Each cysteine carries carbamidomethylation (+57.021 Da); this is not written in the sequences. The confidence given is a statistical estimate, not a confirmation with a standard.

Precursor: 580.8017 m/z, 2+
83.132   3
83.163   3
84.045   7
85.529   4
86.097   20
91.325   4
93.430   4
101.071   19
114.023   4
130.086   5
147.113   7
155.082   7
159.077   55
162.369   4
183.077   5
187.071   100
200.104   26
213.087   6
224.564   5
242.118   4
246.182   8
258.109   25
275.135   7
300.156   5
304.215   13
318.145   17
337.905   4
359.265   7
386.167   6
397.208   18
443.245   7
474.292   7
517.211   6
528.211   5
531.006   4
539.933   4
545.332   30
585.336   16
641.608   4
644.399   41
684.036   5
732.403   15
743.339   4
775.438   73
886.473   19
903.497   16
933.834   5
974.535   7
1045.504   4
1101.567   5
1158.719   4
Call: DAAQMVADLVK
Assignment confidence: firm
Elemental formula: C49H85N13O17S
Intensity explained: 73%
Bond coverage: 9 of 10
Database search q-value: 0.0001
Protein: Universal stress protein Sll1654 (sll1654, P72817)
Location: 38-48
Species: Synechocystis sp.
Order not fixed by the main ion series: D1-A2
Assigned peaks: {"147.113": "y1", "246.182": "y2", "359.265": "y3", "474.292": "y4", "545.332": "y5", "644.399": "y6", "775.438": "y7", "903.497": "y8", "974.535": "y9", "187.071": "b2", "258.109": "b3", "386.167": "b4", "517.211": "b5", "130.086": "y1-NH3", "886.473": "y8-NH3", "443.245": "y8-H2O^2", "159.077": "a2", "200.104": "internal AQ", "300.156": "internal ADL", "84.045": "imm. Q-NH3", "86.097": "imm. L/I", "101.071": "imm. Q"}

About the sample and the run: Organism: Synechocystis sp. PCC 6803 substr. GT-I. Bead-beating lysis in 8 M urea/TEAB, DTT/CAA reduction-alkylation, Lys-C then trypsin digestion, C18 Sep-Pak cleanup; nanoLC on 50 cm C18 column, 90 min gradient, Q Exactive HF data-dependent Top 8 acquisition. Experimental condition: strain: PCC 6803 substrain GT-I; material: cells; medium: BG-11; setting: turbidostat photobioreactor, artificial day-night light regime, 7% CO2. Proteins were cut into peptides with trypsin. Instrument used: Q Exactive HF. Fragmentation used: HCD.